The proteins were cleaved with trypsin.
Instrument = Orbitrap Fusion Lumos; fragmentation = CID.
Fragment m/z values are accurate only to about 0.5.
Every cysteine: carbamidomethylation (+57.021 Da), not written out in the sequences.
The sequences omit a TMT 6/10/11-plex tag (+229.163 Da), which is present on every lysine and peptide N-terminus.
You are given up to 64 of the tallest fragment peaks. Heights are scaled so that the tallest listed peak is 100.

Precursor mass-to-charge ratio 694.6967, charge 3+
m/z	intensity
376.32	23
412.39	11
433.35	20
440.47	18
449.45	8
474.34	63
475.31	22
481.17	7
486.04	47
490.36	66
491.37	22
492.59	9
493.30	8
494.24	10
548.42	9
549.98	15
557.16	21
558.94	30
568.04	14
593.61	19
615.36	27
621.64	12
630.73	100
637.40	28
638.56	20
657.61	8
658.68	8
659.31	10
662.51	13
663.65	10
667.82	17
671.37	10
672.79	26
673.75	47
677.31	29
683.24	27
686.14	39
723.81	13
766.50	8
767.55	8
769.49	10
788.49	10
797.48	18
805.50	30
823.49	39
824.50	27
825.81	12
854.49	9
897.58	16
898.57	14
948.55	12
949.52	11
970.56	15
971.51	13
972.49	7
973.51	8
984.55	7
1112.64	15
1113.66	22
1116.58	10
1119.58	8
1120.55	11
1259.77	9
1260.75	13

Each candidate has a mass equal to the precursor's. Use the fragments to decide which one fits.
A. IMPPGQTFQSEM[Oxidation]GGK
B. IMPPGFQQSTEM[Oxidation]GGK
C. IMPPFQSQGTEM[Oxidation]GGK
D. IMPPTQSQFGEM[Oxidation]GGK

Answer: D
Tally of matched b and y ions: 8 for A, 6 for B, 6 for C and 18 for D.

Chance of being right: 0.99
Fragment matches:
376.32 → y(1)
412.39 → y(6)(2+)
433.35 → y(2)
474.34 → b(2)
475.31 → b(2) iso1
486.04 → y(7)(2+)
490.36 → y(3)
491.37 → y(3) iso1
549.98 → y(8)(2+)
557.16 → b(8)(2+)
593.61 → y(9)(2+)
630.73 → b(9)(2+)
637.40 → y(4)
657.61 → y(10)(2+)
766.50 → y(5)
769.49 → b(5)
823.49 → y(6)
897.58 → b(6)
970.56 → y(7)
984.55 → b(7)
1112.64 → b(8)
1259.77 → b(9)